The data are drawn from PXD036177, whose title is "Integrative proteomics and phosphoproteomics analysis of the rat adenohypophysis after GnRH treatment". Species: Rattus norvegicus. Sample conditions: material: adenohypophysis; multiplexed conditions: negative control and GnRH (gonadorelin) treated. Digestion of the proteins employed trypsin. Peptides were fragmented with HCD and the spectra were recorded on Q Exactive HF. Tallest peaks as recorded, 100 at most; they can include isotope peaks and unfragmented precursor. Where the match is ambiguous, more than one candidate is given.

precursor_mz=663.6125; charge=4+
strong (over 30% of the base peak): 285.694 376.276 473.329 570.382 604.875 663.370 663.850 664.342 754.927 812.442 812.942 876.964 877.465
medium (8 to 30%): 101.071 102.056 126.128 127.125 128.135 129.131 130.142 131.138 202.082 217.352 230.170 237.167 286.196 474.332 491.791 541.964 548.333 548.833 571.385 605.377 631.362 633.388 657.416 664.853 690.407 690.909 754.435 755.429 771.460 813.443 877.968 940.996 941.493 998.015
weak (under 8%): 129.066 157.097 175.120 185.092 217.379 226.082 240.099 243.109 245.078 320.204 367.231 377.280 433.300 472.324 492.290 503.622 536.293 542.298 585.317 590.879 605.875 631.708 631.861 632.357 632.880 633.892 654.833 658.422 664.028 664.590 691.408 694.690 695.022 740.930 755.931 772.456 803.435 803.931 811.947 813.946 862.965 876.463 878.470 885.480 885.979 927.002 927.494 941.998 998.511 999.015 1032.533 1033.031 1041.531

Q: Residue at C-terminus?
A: Lysine (K)

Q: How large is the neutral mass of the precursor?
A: It comes to 2650.421 Da, via (m/z − 1.00728) × 4.

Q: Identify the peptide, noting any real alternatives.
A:
1) [TMT6plex]-HK[TMT6plex]EELLGNEDEQNSPPK[TMT6plex] (secure, 99%)

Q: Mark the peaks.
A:
Q immonium	101.071
E immonium	102.056
tag reporter	126.128
tag reporter	127.125
tag reporter	128.135
tag reporter	129.131
tag reporter	130.142
tag reporter	131.138
SP-CO internal	157.097
SP internal	185.092
NS internal	202.082
tag ion	230.170
y2++	237.167
QN internal	243.109
ED internal	245.078
y3++	285.694
y3++ isotope	286.196
y4-H2O++	320.204
b1	367.231
y1	376.276
y1 isotope	377.280
y2	473.329
y2 isotope	474.332
b4++	491.791
b4++ isotope	492.290
b9+++	503.622
b10+++	541.964
b10+++ isotope	542.298
b5++	548.333
b5++ isotope	548.833
y3	570.382
y3 isotope	571.385
b6++	604.875
b6++ isotope	605.377
b6++ 2nd isotope	605.875
b7++	633.388
b7++ isotope	633.892
y4	657.416
y4 isotope	658.422
b8++	690.407
b8++ isotope	690.909
b8++ 2nd isotope	691.408
b14+++	694.690
b14+++ isotope	695.022
y5-NH3	754.435
b9++	754.927
b9++ isotope	755.429
b9++ 2nd isotope	755.931
y5	771.460
y5 isotope	772.456
b10-H2O++	803.435
b10-NH3++	803.931
b10++	812.442
b10++ isotope	812.942
b10++ 2nd isotope	813.443
b10++ 3rd isotope	813.946
b11++	876.964
b11++ isotope	877.465
b11++ 2nd isotope	877.968
b11++ 3rd isotope	878.470
b12++	940.996
b12++ isotope	941.493
b12++ 2nd isotope	941.998
b13++	998.015
b13++ isotope	998.511
b13++ 2nd isotope	999.015
b14-H2O++	1032.533
b14-H2O++ isotope	1033.031
b14++	1041.531

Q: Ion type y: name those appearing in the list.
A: y1, y2, y3, y4 and y5.